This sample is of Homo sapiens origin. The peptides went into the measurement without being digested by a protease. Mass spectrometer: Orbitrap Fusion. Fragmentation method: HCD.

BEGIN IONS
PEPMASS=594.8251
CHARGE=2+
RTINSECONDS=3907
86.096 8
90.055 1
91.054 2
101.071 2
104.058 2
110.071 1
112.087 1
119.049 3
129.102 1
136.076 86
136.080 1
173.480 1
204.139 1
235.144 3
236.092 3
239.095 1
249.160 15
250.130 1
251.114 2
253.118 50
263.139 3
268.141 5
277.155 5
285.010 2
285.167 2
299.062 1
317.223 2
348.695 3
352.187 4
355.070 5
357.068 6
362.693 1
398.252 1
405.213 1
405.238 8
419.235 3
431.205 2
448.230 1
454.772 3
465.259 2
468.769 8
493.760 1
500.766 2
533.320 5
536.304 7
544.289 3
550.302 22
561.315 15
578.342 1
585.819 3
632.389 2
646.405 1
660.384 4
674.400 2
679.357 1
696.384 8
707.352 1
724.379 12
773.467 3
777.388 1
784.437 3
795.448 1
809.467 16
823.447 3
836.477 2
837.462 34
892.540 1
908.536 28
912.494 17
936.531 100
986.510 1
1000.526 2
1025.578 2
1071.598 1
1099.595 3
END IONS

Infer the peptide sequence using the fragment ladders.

The precursor m/z of 594.8251 at charge 2+ translates to a neutral mass of 1187.636 Da.

y ladder, starting at 19.018 for water plus a proton, read from the C-terminus:
y1 90.055: +71.037 = A
y2 253.118: +163.063 = Y
y3 352.187: +99.069 = V
y(n) 784.437: +432.250 = residues not identified by this step
y(n) 912.494: +128.057 = Q
y(n) 1025.578: +113.084 = L/I
Whole peptide (MH+) minus the last y ion: 163.06 = Y

b series, reading in from the N-terminus, initial value a proton (1.007):
b2 277.155: +276.148 = tentatively L/I + Y, order unknown
b3 405.213: +128.058 = Q
b4 561.315: +156.102 = R
b5 724.379: +163.064 = Y
b6 837.462: +113.083 = L/I
b7 936.531: +99.069 = V
b8 1099.595: +163.064 = Y
Mass difference, last b ion to MH+ minus H2O: 71.04 = A

Matched peptide: YIQRYLVYA. Calculated mass: 1187.634 Da. Caveat: nothing in these steps tells L from I.

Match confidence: 99%
Peak annotations:
imm L/I: 86.096
y1+: 90.055
imm Q: 101.071
imm R-NH3: 112.087
imm Y: 136.076
internal VY-CO: 235.144
a2+: 249.160
y2+: 253.118
internal VY: 263.139
b2+: 277.155
internal QR: 285.167
y3+: 352.187
b5++: 362.693
internal IQR: 398.252
b3+: 405.213
b6++: 419.235
internal QRY: 448.230
b7++: 468.769
a4+: 533.320
b4-NH3+: 544.289
b8++: 550.302
b4+: 561.315
p-H2O++: 585.819
a5+: 696.384
b5-NH3+: 707.352
b5+: 724.379
y6+: 784.437
a6+: 809.467
b6+: 837.462
a7+: 908.536
y7+: 912.494
b7+: 936.531
y8+: 1025.578
a8+: 1071.598
b8+: 1099.595